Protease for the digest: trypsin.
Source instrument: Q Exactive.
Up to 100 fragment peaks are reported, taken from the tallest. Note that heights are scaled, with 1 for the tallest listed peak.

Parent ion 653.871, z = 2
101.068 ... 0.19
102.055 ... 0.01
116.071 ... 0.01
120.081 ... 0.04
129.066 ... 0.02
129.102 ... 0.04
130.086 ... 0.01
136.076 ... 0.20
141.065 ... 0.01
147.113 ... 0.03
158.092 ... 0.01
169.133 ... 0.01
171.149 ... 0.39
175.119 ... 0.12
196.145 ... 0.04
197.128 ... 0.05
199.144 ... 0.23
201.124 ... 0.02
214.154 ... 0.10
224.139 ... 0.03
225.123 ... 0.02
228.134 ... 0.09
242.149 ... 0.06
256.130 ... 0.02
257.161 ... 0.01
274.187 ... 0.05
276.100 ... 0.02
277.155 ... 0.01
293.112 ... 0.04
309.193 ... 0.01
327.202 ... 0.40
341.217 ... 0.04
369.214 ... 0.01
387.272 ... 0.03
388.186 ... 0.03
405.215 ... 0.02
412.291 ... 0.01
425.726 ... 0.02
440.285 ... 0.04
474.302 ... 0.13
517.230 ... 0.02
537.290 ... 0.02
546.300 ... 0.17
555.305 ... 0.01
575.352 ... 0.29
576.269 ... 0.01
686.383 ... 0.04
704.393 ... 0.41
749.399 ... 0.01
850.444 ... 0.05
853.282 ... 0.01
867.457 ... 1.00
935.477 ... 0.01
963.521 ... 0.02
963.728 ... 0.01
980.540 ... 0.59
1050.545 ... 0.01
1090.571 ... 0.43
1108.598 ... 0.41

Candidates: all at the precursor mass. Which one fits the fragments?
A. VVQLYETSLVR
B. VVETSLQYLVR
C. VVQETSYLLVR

A. How many b and y ions does each candidate match? 12 for A, 5 for B and 7 for C.

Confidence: confident
Annotated peaks: imm E = 102.055 | imm Y = 136.076 | y1-NH3 = 158.092 | a2 = 171.149 | y1 = 175.119 | b2 = 199.144 | int. SL = 201.124 | int. QL-CO = 214.154 | int. VQ = 228.134 | int. QL = 242.149 | y2-NH3 = 257.161 | y2 = 274.187 | int. LY = 277.155 | int. YE = 293.112 | b3-H2O = 309.193 | b3 = 327.202 | int. VQL = 341.217 | y3 = 387.272 | int. QLY = 405.215 | a4 = 412.291 | b4 = 440.285 | y4 = 474.302 | y5 = 575.352 | y6-H2O = 686.383 | y6 = 704.393 | y7 = 867.457 | y8-NH3 = 963.521 | y8 = 980.540 | y9 = 1108.598